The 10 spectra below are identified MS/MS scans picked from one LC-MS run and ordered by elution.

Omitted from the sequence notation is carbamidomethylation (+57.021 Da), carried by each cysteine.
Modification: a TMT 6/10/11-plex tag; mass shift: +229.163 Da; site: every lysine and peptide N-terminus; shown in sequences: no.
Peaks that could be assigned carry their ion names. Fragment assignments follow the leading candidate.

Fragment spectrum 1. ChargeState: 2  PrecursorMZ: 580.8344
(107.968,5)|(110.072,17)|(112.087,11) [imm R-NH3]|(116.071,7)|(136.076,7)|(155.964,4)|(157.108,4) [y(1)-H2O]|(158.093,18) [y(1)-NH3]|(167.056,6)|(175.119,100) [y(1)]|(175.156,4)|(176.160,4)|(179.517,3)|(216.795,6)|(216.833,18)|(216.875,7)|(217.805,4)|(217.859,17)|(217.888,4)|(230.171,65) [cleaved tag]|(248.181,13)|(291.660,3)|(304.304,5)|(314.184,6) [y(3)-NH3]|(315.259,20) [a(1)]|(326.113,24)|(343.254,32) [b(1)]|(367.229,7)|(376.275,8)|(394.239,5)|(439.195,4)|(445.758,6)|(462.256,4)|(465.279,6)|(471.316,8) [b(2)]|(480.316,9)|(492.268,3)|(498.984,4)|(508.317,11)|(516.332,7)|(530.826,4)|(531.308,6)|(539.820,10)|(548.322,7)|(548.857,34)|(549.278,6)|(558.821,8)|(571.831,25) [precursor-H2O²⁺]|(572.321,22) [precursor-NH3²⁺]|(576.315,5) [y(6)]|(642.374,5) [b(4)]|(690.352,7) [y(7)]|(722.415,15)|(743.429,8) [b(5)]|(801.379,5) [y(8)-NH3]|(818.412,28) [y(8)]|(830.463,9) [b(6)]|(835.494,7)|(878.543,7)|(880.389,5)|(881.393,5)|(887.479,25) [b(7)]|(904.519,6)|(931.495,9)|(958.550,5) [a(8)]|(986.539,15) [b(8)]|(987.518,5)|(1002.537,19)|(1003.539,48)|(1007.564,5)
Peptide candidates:
1. IQNGTSGVR	0.99

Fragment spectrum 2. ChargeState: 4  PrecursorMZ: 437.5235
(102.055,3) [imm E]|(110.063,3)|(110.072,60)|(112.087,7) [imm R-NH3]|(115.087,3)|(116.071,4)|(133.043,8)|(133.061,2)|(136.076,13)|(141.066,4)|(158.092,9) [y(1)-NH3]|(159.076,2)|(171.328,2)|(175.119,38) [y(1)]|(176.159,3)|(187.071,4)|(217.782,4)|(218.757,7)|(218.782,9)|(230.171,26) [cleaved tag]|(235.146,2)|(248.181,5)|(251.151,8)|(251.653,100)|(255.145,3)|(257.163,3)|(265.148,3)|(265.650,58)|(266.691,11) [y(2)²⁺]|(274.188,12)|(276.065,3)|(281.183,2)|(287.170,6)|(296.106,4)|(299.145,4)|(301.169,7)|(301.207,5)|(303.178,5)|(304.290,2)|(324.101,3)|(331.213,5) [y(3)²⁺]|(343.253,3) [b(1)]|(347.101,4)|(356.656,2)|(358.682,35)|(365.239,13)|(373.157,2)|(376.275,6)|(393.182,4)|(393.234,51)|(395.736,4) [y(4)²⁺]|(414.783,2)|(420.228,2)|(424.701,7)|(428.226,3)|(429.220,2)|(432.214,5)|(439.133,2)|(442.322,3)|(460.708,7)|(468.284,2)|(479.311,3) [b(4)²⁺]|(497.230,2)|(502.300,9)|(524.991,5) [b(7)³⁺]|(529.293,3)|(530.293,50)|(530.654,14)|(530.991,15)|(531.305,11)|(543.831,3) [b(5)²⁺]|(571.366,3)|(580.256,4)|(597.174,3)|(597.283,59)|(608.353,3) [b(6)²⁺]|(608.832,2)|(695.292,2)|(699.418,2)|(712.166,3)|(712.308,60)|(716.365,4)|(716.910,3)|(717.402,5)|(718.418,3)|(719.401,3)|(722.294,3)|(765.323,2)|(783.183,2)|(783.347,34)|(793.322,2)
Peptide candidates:
1. LQKEEEKR	0.90

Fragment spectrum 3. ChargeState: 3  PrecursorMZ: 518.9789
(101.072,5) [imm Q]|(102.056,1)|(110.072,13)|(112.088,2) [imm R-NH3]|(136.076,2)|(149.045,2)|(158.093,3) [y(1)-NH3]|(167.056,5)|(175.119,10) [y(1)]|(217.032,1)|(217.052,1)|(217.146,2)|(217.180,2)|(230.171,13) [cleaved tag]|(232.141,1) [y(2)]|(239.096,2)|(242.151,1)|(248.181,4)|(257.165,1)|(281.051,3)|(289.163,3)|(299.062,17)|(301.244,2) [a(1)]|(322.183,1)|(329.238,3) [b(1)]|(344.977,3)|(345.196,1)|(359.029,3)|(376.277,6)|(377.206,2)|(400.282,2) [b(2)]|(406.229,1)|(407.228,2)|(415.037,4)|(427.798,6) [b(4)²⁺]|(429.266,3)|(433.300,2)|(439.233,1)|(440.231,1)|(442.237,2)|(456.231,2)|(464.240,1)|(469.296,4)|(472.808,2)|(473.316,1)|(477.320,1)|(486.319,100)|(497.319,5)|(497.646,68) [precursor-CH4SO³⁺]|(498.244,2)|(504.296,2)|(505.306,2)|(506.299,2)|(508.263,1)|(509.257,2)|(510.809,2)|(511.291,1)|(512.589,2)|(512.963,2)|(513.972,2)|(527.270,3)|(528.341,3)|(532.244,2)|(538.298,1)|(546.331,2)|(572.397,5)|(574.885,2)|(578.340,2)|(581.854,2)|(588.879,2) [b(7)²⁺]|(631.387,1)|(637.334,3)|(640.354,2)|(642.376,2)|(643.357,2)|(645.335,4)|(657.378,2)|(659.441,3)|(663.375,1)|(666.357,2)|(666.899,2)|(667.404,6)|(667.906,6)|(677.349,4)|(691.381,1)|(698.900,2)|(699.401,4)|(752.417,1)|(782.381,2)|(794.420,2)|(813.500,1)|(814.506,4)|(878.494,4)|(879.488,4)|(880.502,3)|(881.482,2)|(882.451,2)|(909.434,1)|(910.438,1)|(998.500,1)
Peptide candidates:
1. VAPKPPQM(+15.99)GR	0.90

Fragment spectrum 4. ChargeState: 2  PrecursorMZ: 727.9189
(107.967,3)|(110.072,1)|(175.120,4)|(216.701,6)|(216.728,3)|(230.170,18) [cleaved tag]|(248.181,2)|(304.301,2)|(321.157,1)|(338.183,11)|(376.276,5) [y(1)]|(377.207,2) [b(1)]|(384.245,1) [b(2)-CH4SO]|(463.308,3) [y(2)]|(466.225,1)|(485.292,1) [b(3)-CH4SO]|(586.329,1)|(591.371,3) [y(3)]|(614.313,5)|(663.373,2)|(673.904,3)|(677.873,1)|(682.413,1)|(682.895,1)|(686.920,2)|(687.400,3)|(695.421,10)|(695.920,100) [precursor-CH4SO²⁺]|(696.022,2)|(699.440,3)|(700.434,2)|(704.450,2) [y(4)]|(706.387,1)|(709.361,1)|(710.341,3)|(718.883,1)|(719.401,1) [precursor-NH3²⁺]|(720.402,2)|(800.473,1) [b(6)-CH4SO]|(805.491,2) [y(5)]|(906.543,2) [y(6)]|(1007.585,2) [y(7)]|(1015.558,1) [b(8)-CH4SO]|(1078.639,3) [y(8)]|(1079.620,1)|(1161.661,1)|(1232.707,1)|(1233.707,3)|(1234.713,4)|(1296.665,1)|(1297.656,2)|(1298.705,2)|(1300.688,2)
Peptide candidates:
1. M(+15.99)ATTTIQSK	0.90

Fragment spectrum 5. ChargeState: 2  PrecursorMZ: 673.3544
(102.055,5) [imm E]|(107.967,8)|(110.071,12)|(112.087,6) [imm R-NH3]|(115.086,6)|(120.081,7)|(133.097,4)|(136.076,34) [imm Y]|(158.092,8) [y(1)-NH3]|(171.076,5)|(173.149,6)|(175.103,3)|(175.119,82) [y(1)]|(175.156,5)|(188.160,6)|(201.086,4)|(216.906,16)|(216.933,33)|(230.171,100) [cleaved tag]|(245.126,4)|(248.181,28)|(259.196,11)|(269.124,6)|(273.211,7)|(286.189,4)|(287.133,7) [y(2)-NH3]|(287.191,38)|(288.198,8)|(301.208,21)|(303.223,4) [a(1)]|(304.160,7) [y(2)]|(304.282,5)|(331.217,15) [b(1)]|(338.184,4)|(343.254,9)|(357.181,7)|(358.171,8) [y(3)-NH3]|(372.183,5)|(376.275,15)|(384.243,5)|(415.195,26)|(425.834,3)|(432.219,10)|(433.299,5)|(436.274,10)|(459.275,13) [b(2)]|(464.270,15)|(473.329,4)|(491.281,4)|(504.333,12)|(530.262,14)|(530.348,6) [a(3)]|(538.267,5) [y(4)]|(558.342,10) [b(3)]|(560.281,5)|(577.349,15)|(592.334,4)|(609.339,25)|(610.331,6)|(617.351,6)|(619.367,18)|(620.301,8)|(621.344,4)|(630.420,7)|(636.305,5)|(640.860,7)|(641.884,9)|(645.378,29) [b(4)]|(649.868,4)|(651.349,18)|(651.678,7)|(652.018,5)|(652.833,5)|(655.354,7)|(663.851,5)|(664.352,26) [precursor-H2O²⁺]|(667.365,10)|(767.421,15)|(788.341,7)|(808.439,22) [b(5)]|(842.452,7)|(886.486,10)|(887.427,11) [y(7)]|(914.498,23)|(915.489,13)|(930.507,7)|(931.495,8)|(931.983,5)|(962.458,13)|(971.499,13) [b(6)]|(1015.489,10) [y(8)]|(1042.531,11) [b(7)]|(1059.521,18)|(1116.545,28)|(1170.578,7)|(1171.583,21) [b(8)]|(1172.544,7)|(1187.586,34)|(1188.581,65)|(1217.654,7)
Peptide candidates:
1. TQVSYYAER	0.99

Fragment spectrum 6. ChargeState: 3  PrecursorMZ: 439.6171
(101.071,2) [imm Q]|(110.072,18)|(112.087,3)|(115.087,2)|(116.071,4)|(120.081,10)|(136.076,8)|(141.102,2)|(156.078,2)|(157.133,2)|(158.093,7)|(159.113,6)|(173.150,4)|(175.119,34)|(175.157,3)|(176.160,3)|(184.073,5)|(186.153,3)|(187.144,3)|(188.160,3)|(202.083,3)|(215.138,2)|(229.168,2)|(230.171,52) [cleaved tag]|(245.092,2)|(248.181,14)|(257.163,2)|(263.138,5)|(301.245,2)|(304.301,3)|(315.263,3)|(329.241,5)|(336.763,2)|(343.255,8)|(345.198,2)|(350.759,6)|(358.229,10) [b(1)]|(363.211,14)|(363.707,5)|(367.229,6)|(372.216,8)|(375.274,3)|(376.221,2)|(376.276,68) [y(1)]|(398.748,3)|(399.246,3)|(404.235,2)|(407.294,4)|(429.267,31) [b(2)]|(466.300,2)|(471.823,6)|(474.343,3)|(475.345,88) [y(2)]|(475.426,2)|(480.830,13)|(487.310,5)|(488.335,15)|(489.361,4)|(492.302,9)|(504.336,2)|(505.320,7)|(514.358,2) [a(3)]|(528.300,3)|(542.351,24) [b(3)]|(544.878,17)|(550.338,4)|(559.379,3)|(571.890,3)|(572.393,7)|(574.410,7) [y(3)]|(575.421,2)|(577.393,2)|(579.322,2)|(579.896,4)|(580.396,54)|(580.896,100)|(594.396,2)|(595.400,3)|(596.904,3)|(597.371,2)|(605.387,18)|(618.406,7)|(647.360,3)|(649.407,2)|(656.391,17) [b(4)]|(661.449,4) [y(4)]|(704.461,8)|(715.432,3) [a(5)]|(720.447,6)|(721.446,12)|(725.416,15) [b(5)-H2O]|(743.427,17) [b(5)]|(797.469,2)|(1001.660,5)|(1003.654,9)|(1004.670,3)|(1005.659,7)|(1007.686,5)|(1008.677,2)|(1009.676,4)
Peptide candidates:
1. QALNSVVK	0.99

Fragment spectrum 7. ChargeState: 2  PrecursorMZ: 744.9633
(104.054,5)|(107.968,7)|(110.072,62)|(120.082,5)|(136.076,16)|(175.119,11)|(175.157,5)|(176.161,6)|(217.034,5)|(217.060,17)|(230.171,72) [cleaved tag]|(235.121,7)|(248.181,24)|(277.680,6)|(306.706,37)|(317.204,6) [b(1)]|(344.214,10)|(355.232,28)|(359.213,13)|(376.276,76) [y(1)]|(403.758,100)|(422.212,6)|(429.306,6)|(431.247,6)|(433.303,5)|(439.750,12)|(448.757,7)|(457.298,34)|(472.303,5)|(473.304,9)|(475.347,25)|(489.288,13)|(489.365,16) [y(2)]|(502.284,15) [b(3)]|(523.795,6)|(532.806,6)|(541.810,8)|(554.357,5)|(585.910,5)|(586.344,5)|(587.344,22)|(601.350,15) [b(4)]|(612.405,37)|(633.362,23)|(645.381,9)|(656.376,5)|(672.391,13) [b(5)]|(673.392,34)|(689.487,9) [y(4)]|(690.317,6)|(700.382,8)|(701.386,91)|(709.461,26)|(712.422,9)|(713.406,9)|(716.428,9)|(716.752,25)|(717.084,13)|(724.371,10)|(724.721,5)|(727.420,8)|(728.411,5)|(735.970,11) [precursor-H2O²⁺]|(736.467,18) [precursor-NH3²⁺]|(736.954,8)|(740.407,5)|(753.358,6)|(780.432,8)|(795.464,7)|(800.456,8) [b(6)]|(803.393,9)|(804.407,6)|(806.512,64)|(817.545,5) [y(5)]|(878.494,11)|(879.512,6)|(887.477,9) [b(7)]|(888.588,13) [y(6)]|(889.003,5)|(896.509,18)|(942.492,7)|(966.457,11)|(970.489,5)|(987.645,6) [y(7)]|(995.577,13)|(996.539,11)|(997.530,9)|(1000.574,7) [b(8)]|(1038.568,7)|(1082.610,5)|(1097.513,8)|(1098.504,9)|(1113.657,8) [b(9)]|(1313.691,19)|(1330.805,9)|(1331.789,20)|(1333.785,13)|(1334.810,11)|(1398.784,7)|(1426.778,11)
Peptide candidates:
1. SGQVAQSILK	0.90
Looks chimeric with: NLPPSGTVSSSGIPPHVK, 3+, precursor 744.77. Ions: 457.298 b(2), 475.347 y(2), 554.357 b(3), 612.405 y(3), 709.461 y(4), 795.464 b(6), 806.512 y(5), 896.509 b(7), 995.577 b(8), 1082.610 b(9), 1313.691 b(12), 1426.778 b(13)

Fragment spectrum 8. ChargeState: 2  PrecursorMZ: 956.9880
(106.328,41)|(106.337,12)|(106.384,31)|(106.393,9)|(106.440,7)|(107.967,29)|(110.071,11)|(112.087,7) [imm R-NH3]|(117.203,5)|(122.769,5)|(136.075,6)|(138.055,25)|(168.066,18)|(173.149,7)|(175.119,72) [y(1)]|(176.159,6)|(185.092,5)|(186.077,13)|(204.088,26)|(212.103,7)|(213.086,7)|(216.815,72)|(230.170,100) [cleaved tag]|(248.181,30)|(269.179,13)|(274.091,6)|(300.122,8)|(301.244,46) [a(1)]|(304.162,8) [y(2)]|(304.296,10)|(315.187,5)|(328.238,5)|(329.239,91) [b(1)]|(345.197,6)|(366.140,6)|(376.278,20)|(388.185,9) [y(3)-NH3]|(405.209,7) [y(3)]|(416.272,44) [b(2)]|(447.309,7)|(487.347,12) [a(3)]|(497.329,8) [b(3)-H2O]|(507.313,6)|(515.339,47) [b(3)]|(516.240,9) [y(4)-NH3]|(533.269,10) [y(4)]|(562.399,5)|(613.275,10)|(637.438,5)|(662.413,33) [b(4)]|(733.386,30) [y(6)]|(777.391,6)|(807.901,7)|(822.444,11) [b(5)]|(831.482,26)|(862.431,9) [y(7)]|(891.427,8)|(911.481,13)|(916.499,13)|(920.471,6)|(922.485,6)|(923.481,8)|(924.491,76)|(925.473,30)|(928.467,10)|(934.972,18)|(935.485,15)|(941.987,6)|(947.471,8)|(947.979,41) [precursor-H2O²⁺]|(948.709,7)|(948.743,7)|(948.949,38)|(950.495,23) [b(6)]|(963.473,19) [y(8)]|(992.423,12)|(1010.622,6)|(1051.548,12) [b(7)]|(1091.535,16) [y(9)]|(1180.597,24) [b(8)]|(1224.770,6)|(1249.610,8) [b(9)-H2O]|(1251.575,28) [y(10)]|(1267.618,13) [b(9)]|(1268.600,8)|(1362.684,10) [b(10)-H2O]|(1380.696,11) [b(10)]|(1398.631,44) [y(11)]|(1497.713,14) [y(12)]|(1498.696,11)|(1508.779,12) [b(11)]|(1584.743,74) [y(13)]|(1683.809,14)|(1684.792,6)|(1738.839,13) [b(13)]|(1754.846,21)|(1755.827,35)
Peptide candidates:
1. VSVFCQTESIQTER	0.99

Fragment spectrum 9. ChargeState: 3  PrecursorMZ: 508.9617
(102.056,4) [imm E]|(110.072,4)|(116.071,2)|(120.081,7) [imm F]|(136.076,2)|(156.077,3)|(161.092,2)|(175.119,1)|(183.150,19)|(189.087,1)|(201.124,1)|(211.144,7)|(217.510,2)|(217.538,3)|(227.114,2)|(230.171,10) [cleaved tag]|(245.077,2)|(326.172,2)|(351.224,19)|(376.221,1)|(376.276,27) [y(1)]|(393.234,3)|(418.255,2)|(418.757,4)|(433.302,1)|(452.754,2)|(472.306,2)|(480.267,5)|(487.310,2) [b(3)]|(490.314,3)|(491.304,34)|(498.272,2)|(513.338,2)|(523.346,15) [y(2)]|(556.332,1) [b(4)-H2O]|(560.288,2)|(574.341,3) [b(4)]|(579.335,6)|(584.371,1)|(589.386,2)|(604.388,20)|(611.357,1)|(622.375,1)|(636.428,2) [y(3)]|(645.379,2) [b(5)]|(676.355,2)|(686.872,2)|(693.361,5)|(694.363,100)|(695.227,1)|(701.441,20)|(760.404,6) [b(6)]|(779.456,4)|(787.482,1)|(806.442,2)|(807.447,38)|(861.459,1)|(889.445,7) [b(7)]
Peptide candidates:
1. SLGSADELFK	0.99

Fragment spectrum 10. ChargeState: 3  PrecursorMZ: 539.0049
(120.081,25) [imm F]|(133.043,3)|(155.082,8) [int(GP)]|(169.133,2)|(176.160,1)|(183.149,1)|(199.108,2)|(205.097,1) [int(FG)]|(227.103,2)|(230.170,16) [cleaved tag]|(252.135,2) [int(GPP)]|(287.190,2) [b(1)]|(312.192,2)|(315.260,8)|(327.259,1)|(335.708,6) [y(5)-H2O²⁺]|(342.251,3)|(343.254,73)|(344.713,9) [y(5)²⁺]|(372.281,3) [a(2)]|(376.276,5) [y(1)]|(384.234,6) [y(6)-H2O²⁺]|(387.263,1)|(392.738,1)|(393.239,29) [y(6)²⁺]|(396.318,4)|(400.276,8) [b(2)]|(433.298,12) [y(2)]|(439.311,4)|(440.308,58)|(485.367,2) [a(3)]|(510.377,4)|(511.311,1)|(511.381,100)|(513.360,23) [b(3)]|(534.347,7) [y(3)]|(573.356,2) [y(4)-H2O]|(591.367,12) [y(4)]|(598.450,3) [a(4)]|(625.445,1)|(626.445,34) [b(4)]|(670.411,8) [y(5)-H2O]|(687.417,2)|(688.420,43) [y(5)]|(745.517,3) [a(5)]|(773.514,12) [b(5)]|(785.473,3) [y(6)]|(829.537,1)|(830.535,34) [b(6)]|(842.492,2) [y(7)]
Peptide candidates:
1. GILLFGPPGTGK	0.99

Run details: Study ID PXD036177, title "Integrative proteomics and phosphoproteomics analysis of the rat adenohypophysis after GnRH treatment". The sample originates from Rattus norvegicus. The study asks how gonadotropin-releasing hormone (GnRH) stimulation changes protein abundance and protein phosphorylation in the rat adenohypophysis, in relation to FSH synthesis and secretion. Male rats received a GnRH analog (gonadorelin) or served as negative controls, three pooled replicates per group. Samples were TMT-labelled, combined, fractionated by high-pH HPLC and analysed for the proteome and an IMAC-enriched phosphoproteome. The sample: material: adenohypophysis; multiplexed conditions: negative control and GnRH (gonadorelin) treated. Proteins were cut into peptides with trypsin. Peptides were fragmented with HCD and the spectra were recorded on Q Exactive HF.